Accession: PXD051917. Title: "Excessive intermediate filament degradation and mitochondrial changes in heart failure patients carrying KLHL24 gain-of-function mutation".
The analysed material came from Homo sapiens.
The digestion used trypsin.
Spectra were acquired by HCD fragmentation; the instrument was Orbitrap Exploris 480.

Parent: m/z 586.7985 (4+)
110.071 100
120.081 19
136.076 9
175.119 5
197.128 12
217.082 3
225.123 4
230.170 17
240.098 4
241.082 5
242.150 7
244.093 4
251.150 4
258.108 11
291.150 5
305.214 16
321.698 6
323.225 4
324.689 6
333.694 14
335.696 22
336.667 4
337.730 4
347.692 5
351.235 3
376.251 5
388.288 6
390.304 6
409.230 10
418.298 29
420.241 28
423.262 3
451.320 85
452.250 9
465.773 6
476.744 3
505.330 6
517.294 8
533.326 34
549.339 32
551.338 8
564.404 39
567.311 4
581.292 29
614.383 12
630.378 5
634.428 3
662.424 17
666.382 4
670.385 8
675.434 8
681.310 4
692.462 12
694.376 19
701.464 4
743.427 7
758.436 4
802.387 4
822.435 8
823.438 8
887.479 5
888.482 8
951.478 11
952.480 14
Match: [TMTpro]-DLHFLMEC[Carbamidomethyl]NHEYK[TMTpro] - 99%
Theoretical neutral mass: 2343.1637 Da
Matched intensity: 45%
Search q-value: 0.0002
From protein: Sorting nexin-9 (SNX9, Q9Y5X1)
Residues: 485-497
Organism: Homo sapiens
Neutral mass: 2343.165 Da
Peak annotations: 110.071 = immonium H, 120.081 = immonium F, 136.076 = immonium Y, 251.150 = int. LH, 305.214 = cleaved tag, 335.696 = b3²⁺, 409.230 = b4²⁺, 420.241 = b1, 451.320 = y1, 465.773 = b5²⁺, 505.330 = a2, 533.326 = b2, 614.383 = y2, 670.385 = b3, 743.427 = y3
Probable co-eluting peptide: [TMTpro]-M[Oxidation]ELQEIQLK[TMTpro] (3+), giving 564.404 = y2, 581.292 = b2, 692.462 = y3, 694.376 = b3, 822.435 = b4, 951.478 = b5